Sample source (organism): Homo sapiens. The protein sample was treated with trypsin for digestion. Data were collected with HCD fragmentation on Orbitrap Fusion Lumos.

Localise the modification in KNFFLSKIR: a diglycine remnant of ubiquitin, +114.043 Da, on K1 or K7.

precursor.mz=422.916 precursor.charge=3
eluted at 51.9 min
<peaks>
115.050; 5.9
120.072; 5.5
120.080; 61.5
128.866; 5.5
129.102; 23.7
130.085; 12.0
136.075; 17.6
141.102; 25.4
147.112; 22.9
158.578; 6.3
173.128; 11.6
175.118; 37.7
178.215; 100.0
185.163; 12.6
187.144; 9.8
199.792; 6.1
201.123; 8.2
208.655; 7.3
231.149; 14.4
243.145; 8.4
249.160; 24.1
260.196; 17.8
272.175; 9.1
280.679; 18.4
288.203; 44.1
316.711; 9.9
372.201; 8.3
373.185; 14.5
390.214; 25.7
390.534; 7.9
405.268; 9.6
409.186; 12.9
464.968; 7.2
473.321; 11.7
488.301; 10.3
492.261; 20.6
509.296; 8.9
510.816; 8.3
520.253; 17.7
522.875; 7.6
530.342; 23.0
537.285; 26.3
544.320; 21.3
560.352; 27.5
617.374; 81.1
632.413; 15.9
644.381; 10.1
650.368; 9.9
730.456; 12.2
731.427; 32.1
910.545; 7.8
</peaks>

Placement on K7 fits b3 at 390.214, b4 at 537.285 and y4 at 617.374; placement on K1 does not. The modification sits at K7, so the peptide is KNFFLSK(+114.04)IR.

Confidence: near certain
Peak labels: Imm-F at 120.08; y1 at 175.12; b2 at 243.15; y2 at 288.20; b3-H2O at 372.20; b3-NH3 at 373.19; b3 at 390.21; internal NFF at 409.19; b4-NH3 at 520.25; y3 at 530.34; b4 at 537.29; y4 at 617.37; b5 at 650.37; y5 at 730.46